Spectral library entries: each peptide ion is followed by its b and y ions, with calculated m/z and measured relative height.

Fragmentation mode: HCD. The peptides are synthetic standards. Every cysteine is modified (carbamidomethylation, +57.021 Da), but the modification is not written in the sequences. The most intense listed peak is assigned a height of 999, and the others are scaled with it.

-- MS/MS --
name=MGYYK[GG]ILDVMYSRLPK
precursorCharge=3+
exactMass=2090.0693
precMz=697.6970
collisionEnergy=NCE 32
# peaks
1334.750 280 [y11]
1221.666 490 [y10]
1108.582 529 [y9]
1098.529 230 [b8]
993.555 470 [y8]
980.522 749 [y15²⁺]
952.011 220 [y14²⁺]
894.487 999 [y7]
870.479 689 [y13²⁺]
788.948 509 [y12²⁺]
763.446 899 [y6]
757.334 200 [b5]
667.879 280 [y11²⁺]
611.337 130 [y10²⁺]
600.383 380 [y5]
497.281 320 [y8²⁺]
447.747 210 [y7²⁺]
352.133 260 [b3]
244.166 440 [y2]
189.069 210 [b2]
147.113 500 [y1]

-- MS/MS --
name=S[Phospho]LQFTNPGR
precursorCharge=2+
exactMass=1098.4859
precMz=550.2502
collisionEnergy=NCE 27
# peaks
932.495 10 [y8]
819.411 160 [y7]
691.352 999 [y6]
556.217 10 [b4]
544.284 390 [y5]
443.236 160 [y4]
410.209 90 [y7²⁺]
409.148 110 [b3]
329.193 240 [y3]
281.090 30 [b2]
232.140 10 [y2]
175.119 20 [y1]

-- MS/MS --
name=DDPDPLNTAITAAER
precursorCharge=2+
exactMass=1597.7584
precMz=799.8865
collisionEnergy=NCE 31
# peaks
1368.712 30 [y13]
1271.659 120 [y12]
1156.632 859 [y11]
1059.579 170 [y10]
946.495 749 [y9]
868.368 30 [b8]
832.452 490 [y8]
767.321 30 [b7]
742.373 20 [y14²⁺]
731.405 410 [y7]
684.859 529 [y13²⁺]
660.367 370 [y6]
653.278 50 [b6]
636.333 60 [y12²⁺]
578.820 999 [y11²⁺]
547.283 390 [y5]
540.194 80 [b5]
446.236 120 [y4]
443.141 90 [b4]
375.199 110 [y3]
328.114 90 [b3]
304.162 40 [y2]
231.061 100 [b2]
175.119 110 [y1]

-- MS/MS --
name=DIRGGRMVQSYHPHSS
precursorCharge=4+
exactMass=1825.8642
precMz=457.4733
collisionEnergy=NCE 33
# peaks
749.373 50 [b13²⁺]
700.846 999 [b12²⁺]
632.317 899 [b11²⁺]
574.615 80 [b15³⁺]
550.785 629 [b10²⁺]
545.604 230 [b14³⁺]
507.269 410 [b9²⁺]
499.918 50 [b13³⁺]
467.567 170 [b12³⁺]
443.240 270 [b8²⁺]
427.194 480 [y4]
393.706 50 [b7²⁺]
385.219 40 [b3]
338.515 30 [b9³⁺]
330.141 200 [y3]
328.185 110 [b6²⁺]
282.630 70 [y5²⁺]
243.110 80 [y6³⁺]
229.118 40 [b2]
193.082 330 [y2]
106.050 420 [y1]

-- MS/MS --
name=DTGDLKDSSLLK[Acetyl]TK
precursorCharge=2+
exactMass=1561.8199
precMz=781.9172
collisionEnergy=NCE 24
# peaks
1315.674 180 [b12]
1174.704 40 [y10]
1145.568 140 [b11]
1061.620 310 [y9]
1032.484 50 [b10]
933.525 360 [y8]
818.498 70 [y7]
745.336 110 [b7]
724.404 999 [y13²⁺]
708.864 50 [b13²⁺]
673.880 230 [y12²⁺]
587.856 350 [y10²⁺]
502.214 160 [b5]
418.266 160 [y3]
389.130 140 [b4]
248.160 210 [y2]

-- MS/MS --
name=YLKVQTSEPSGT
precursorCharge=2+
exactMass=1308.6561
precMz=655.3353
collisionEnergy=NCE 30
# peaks
1190.605 30 [b11]
1133.584 70 [b10]
1033.516 120 [y10]
949.499 340 [b8]
820.456 50 [b7]
806.353 30 [y8]
733.424 90 [b6]
678.294 30 [y7]
632.377 110 [b5]
577.246 20 [y6]
523.779 20 [b9²⁺]
504.318 130 [b4]
490.214 40 [y5]
405.250 60 [b3]
361.172 999 [y4]
277.155 70 [b2]
264.119 40 [y3]
177.087 90 [y2]
120.066 60 [y1]

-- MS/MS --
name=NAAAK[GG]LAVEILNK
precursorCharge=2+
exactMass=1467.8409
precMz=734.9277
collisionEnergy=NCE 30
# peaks
1322.743 20 [b12]
1283.768 200 [y11]
1212.731 440 [y10]
1208.700 60 [b11]
1141.694 420 [y9]
1095.616 120 [b10]
982.532 80 [b9]
899.556 999 [y8]
853.489 120 [b8]
786.472 879 [y7]
754.421 120 [b7]
715.435 350 [y6]
683.383 240 [b6]
677.906 470 [y12²⁺]
642.388 500 [y11²⁺]
616.366 400 [y5]
606.869 300 [y10²⁺]
571.351 240 [y9²⁺]
570.299 280 [b5]
548.311 10 [b10²⁺]
491.769 20 [b9²⁺]
487.324 250 [y4]
374.240 340 [y3]
328.162 260 [b4]
261.156 470 [y2]
257.124 589 [b3]
186.087 579 [b2]
147.113 110 [y1]

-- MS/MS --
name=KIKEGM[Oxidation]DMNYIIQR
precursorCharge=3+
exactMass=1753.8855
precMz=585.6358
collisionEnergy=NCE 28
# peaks
1063.491 60 [b9]
937.492 80 [y7]
818.408 80 [b7]
813.903 140 [y13²⁺]
806.452 599 [y6]
757.361 170 [y12²⁺]
703.381 60 [b6]
692.409 609 [y5]
670.323 100 [b11²⁺]
613.781 160 [b10²⁺]
600.281 70 [y9²⁺]
532.249 180 [b9²⁺]
529.346 889 [y4]
475.228 70 [b8²⁺]
416.262 999 [y3]
409.707 200 [b7²⁺]
303.178 230 [y2]
242.186 100 [b2]
208.634 40 [y3²⁺]
175.119 270 [y1]

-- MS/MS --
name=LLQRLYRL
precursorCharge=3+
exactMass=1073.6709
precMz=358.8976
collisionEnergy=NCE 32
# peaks
564.350 80 [y4]
511.335 20 [b4]
481.301 430 [y7²⁺]
451.266 100 [y3]
424.759 999 [y6²⁺]
360.729 20 [y5²⁺]
288.203 20 [y2]
132.102 20 [y1]

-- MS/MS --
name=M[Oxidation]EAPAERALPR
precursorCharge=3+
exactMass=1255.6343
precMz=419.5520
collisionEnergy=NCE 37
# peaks
741.437 20 [y6]
555.307 120 [y10²⁺]
490.785 480 [y9²⁺]
456.293 220 [y4]
455.267 999 [y8²⁺]
406.741 230 [y7²⁺]
385.256 70 [y3]
371.222 80 [y6²⁺]
348.122 30 [b3]
306.701 140 [y5²⁺]
277.085 70 [b2]
272.172 190 [y2]
175.119 519 [y1]

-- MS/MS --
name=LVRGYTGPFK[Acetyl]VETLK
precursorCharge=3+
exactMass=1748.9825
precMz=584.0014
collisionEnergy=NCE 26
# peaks
1161.651 50 [y10]
1060.604 70 [y9]
1003.582 180 [y8]
991.536 130 [b9]
906.529 370 [y7]
818.956 30 [y14²⁺]
769.422 40 [y13²⁺]
759.461 500 [y6]
747.415 949 [b7]
745.904 30 [b13²⁺]
695.380 10 [b12²⁺]
690.393 170 [b6]
630.859 40 [b11²⁺]
589.356 639 [y5]
581.324 190 [b10²⁺]
530.805 230 [y9²⁺]
502.295 999 [y8²⁺]
496.272 10 [b9²⁺]
490.287 180 [y4]
453.768 10 [y7²⁺]
422.737 90 [b8²⁺]
380.234 100 [y6²⁺]
374.211 70 [b7²⁺]
361.245 120 [y3]
345.700 10 [b6²⁺]
260.197 40 [y2]
213.160 10 [b2]
147.113 80 [y1]

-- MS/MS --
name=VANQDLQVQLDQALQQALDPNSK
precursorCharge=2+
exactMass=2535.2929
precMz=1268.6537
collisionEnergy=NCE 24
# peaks
1977.040 50 [b18]
1895.982 70 [y17]
1863.956 30 [b17]
1792.919 40 [b16]
1767.924 130 [y16]
1668.855 250 [y15]
1664.860 40 [b15]
1540.797 150 [y14]
1536.802 70 [b14]
1427.713 190 [y13]
1423.718 70 [b13]
1352.680 50 [b12]
1312.686 80 [y12]
1224.622 110 [b11]
1184.627 140 [y11]
1183.601 50 [y21²⁺]
1126.579 30 [y20²⁺]
1113.590 140 [y10]
1109.595 130 [b10]
1005.037 10 [y18²⁺]
1000.506 170 [y9]
996.511 130 [b9]
872.447 150 [y8]
868.452 320 [b8]
769.384 210 [b7]
744.389 220 [y7]
673.352 160 [y6]
641.325 110 [b6]
560.267 460 [y5]
528.241 110 [b5]
445.241 999 [y4]
413.214 50 [b4]
348.188 20 [y3]
285.156 20 [b3]
234.145 40 [y2]